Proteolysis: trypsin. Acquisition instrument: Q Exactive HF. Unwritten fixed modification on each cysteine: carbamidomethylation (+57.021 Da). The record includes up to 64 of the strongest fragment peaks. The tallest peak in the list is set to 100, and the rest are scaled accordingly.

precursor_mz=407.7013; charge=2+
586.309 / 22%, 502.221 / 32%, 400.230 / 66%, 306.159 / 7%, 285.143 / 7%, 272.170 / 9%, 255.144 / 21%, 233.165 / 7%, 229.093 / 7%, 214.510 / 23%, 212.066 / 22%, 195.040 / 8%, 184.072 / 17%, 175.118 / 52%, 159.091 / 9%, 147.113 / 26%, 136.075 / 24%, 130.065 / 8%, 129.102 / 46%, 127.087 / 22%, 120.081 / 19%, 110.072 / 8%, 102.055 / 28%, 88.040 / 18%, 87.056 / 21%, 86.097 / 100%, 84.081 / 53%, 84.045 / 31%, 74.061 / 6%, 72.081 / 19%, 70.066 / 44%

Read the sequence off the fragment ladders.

Converting the precursor at m/z 407.7013 (2+) to neutral mass gives 813.388 Da.

Start at 19.018 (water plus a proton) and follow the y series from the C-terminus:
y1 175.118: +156.100 = R
y2 272.170: +97.052 = P
y ion 400.230: +128.060 = maybe Q, or A + G; order not shown
y ion 586.309: +186.079 = W
MH+ exceeds the last y ion by 228.09, corresponding to maybe M + P, or N + N; order not shown

These steps get as far as {228.09}W{128.060}PR, leaving the gaps open.

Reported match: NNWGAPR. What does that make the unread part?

228.09 Da is NN, whose residues add up to 228.086.
128.060 Da is GA, whose residues add up to 128.059.
The peptide's calculated mass is 813.388 Da.

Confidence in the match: very likely, 95%
Peaks accounted for: y1 175.118, y2 272.170, y4 400.230, y5 586.309, b2 229.093, y2-NH3 255.144, y5-NH3++ 285.143, b2-NH3 212.066, a1 87.056, imm. P 70.066, imm. W 159.091